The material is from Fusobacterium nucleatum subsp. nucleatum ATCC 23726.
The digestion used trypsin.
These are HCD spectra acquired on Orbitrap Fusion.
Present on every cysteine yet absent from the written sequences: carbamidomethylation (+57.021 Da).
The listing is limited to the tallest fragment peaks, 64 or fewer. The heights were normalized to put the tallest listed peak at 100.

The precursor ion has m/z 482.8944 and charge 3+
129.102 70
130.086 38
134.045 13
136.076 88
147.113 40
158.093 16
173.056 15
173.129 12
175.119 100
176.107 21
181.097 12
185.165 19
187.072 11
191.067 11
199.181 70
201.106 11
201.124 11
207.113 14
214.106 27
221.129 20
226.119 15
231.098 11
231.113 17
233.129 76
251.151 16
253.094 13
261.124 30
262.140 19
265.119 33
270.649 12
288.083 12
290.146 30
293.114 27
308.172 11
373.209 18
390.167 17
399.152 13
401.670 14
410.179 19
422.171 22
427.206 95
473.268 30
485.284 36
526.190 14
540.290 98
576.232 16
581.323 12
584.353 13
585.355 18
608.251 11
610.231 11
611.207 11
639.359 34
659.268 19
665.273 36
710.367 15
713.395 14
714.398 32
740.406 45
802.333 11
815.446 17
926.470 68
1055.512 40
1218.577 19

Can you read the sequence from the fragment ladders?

The 3+ precursor ion, m/z 482.8944, has neutral mass 1445.661 Da.

y ladder, read from the C-terminal end, beginning with water plus a proton (19.018):
y1 175.119: +156.101 = R
y2 290.146: +115.027 = D
y3 427.206: +137.060 = H
y4 540.290: +113.084 = L/I
y5 639.359: +99.069 = V
y6 740.406: +101.047 = T
y? 926.470: +186.064 = a gap that fits W, or A + D, or E + G (order open)
y? 1055.512: +129.042 = E
y? 1218.577: +163.065 = Y
What is left from the last y ion to MH+: 228.09 = a gap that fits D + L/I, or E + V, or M + P, or N + N (order open)

The steps fix [228.09]YE[186.064]TVLHDR, where a mass stands for residues that they leave open. Leu and Ile weigh the same, so both are written L.

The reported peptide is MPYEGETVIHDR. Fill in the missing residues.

- MP: calculated 228.093, observed 228.09
- GE: calculated 186.064, observed 186.064
Its calculated mass is 1445.661 Da, and the precursor gives 1445.661.

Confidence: 0.99
What each peak is:
- imm Y, 136.076
- y1-17, 158.093
- TV-28 internal, 173.129
- y1, 175.119
- EG internal, 187.072
- a2, 201.106
- TV internal, 201.124
- y3(2+), 214.106
- ET internal, 231.098
- PY-28 internal, 233.129
- IH internal, 251.151
- HD internal, 253.094
- PY internal, 261.124
- YE-28 internal, 265.119
- y4(2+), 270.649
- y2, 290.146
- YE internal, 293.114
- PYE internal, 390.167
- y3-17, 410.179
- y3, 427.206
- y4, 540.290
- PYEGE internal, 576.232
- y5, 639.359
- y6, 740.406
- y8, 926.470
- y9, 1055.512
- y10, 1218.577
Another precursor seems to contribute: LIGDDEHGWCDK (3+, m/z 482.21): y1 147.113, y2 262.140, y3 422.171, y4 608.251, y5 665.273, y6 802.333